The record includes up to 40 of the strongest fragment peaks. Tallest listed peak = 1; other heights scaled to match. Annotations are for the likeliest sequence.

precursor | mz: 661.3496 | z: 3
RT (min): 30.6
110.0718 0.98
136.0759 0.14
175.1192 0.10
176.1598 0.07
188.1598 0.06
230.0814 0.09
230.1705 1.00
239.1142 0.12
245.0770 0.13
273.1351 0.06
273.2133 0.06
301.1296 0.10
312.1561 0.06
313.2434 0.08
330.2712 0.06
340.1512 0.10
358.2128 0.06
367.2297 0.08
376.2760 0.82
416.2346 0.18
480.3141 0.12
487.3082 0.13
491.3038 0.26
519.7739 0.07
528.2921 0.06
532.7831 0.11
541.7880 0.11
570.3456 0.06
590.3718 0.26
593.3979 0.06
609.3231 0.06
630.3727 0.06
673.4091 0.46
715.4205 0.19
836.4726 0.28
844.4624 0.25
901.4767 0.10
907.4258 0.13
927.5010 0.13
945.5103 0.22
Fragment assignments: 376.2760 is y_1; 491.3038 is y_2; 590.3718 is y_3; 487.3082 is b_3; 715.4205 is b_4; 358.2128 is b_4++; 844.4624 is b_5; 945.5103 is b_6; 541.7880 is b_7++; 673.4091 is y_4-CH4SO; 836.4726 is y_5-CH4SO; 927.5010 is b_6-H2O; 532.7831 is b_7-H2O++; 239.1142 is internal-TH; 273.1351 is internal-HY-CO; 301.1296 is internal-HY; 110.0718 is imm H; 136.0759 is imm Y; 230.1705 is whole tag
Possible peptides:
#1 [+229.1629]-GSIK[+100.0160]ETHYM[+15.9949]VDK[+229.1629] (0.90)
Mods: a TMT 6/10/11-plex tag on the N-terminus, succinylation on K4, oxidation on M9 and a TMT 6/10/11-plex tag on K12 | Bond coverage: 8 of 11

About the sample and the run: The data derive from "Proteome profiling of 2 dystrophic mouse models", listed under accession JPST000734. Species sampled: Mus musculus. Sample details: strain: C57BL/6 background; material: tibialis anterior muscle; health: mixed: healthy and Duchenne muscular dystrophy models; time: 80 weeks of age; multiplexed genotypes: wild type, mdx, mdx52 (3 mice each); fraction: IEF fraction 54. Digestion enzyme: trypsin. The mass spectrometer used was Q Exactive, with HCD as the fragmentation method.